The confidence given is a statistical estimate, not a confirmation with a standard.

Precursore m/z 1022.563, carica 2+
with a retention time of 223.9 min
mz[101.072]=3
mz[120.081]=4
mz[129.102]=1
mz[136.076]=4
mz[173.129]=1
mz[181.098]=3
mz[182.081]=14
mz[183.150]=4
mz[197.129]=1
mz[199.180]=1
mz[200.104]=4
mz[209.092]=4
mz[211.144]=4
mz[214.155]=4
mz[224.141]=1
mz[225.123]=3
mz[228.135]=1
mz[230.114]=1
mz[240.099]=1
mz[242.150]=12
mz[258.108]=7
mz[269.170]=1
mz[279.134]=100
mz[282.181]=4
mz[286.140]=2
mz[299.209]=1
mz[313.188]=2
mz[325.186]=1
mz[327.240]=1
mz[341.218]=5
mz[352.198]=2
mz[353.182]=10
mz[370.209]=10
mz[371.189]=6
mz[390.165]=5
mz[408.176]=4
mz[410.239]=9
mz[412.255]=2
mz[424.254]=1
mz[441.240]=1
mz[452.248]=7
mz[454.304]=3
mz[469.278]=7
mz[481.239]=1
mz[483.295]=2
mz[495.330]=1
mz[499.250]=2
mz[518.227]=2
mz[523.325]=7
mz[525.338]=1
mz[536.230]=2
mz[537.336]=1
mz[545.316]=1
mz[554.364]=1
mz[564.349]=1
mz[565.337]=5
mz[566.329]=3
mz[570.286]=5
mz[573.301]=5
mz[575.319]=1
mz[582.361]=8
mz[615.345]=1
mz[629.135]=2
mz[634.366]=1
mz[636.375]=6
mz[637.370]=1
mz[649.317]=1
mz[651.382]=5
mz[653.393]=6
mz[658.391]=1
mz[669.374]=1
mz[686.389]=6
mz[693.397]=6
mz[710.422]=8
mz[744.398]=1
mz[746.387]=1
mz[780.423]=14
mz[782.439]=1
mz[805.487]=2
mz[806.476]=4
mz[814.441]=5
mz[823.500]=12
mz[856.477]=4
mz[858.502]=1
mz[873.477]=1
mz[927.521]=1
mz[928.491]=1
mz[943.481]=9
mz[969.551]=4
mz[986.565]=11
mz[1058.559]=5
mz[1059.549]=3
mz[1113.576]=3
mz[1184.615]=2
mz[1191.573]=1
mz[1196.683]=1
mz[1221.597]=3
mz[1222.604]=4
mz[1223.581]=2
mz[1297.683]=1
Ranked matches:
1. QLQVLAGIYPIAQIQEPY - 0.99
Matched intensity: 77% | Bond coverage: 14 of 17 | Taxon: Homo sapiens | Order taken from the database: Q1-L2, P10-I11, A12-Q13
Fragment matches:
ion	m/z
a1	101.072
Imm-Y	136.076
y1	182.081
PI-CO internal	183.150
AQ internal	200.104
PI internal	211.144
a2	214.155
b2-H2O	224.141
b2-NH3	225.123
QV internal	228.135
QE-CO internal	230.114
QE-H2O internal	240.099
b2	242.150
QE internal	258.108
y2	279.134
PIA internal	282.181
IAQ internal	313.188
LQV internal	341.218
b3-H2O	352.198
b3-NH3	353.182
b3	370.209
IQE internal	371.189
y3-H2O	390.165
y3	408.176
PIAQ internal	410.239
QVLA internal	412.255
b4-NH3	452.248
LQVL internal	454.304
b4	469.278
QIQE internal	499.250
y4-H2O	518.227
PIAQI internal	523.325
y4	536.230
a5	554.364
b5-H2O	564.349
b5-NH3	565.337
b5	582.361
b6-NH3	636.375
y5	649.317
PIAQIQ internal	651.382
b6	653.393
b7-NH3	693.397
b7	710.422
b8-H2O	805.487
b8-NH3	806.476
b8	823.500
y8-H2O	943.481
b9-NH3	969.551
b9	986.565
y9	1058.559
b11	1196.683
y10	1221.597
y10 13C	1222.604

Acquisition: Source organism: Homo sapiens. Recorded for this sample: material: formalin-fixed paraffin-embedded tumor tissue; clinical group: diffuse large B-cell lymphoma; mixed: patient tumor and super-SILAC cell line standard; extract: tryptic peptides, strong anion exchange fractionation. Fragmentation: HCD.